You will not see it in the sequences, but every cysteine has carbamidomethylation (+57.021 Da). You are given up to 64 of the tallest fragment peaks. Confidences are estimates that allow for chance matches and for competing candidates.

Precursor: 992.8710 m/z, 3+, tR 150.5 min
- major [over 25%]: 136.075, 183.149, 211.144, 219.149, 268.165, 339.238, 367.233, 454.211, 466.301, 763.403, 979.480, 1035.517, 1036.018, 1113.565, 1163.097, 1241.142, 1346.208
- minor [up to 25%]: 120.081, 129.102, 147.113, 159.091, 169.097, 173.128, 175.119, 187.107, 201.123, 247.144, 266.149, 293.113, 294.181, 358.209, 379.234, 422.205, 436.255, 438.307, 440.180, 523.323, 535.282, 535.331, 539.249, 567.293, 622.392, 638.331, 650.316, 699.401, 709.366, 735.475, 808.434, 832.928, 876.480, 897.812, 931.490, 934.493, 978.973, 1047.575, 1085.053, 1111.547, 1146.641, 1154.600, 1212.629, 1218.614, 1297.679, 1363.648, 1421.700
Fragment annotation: 120.081 -> imm F, 129.102 -> y_1-H2O, 136.075 -> imm Y, 147.113 -> y_1, 169.097 -> b_2-H2O, 173.128 -> VT-CO internal, 183.149 -> PI-CO internal, 187.107 -> b_2, 201.123 -> VT internal, 211.144 -> PI internal, 268.165 -> b_3-H2O, 293.113 -> YE internal, 294.181 -> y_2, 367.233 -> VPIG internal, 454.211 -> y_3, 466.301 -> PIGVV internal, 523.323 -> PIGVVG internal, 567.293 -> y_4, 638.331 -> y_5, 709.366 -> y_6, 808.434 -> y_7, 832.928 -> y_15^2, 897.812 -> y_25^3, 978.973 -> y_17^2, 979.480 -> y_17^2+i, 1035.517 -> y_18^2, 1036.018 -> y_18^2+i, 1085.053 -> y_19^2, 1111.547 -> y_10, 1113.565 -> y_20^2, 1163.097 -> y_21^2, 1212.629 -> y_22^2, 1241.142 -> y_23^2, 1297.679 -> y_24^2, 1346.208 -> y_25^2, 1421.700 -> y_13
ID: VSVPIGVVGVIYESRPNVTSDVAALCFK 99%
Modified residues: only the fixed ones
Molecular formula: C134H218N34O40S
Cleavages seen: 20 of 27
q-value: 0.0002

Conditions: Sample details: organism: microbial mat metagenome (Epsilon- and Gammaproteobacteria); material: filamentous microbial biofilm; setting: shallow-water marine gas vent, about 3 m depth; extract: total protein, Laemmli buffer and urea, in-gel trypsin digest; method: label-free nanoLC-MS/MS, C18, Q Exactive HF, data-dependent acquisition. Digest: trypsin.